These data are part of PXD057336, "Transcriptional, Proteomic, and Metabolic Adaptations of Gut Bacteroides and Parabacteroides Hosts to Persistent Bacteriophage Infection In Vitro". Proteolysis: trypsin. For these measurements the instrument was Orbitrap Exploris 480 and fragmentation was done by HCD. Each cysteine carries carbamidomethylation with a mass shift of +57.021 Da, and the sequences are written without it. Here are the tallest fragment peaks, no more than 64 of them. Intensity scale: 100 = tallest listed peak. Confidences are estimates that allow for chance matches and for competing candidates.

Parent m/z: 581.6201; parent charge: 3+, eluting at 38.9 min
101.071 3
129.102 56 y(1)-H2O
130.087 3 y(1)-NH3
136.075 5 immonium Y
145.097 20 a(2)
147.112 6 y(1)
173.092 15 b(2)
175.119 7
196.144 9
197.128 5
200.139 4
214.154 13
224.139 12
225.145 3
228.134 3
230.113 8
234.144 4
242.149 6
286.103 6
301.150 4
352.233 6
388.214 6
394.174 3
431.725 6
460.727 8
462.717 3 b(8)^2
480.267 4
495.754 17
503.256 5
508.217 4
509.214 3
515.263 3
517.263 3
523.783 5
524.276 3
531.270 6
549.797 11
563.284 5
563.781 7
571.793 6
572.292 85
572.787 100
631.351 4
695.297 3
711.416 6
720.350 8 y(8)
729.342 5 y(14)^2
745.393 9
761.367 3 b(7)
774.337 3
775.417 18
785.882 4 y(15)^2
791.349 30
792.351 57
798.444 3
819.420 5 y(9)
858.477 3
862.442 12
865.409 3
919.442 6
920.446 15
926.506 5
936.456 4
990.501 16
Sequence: TAISHNHYVGLSGGSDK
Estimated confidence: 0.90
Competing matches: none found
Elemental formula: C74H115N23O26; Monoisotopic mass: 1741.8384 Da; Explained intensity: 18%
Apparently also in the isolation window: QLKPWNCSK/2 at m/z 580.80, with y(2) 234.144, b(2) 242.149, y(3) 394.174, y(4) 508.217, y(6) 791.349, y(7) 919.442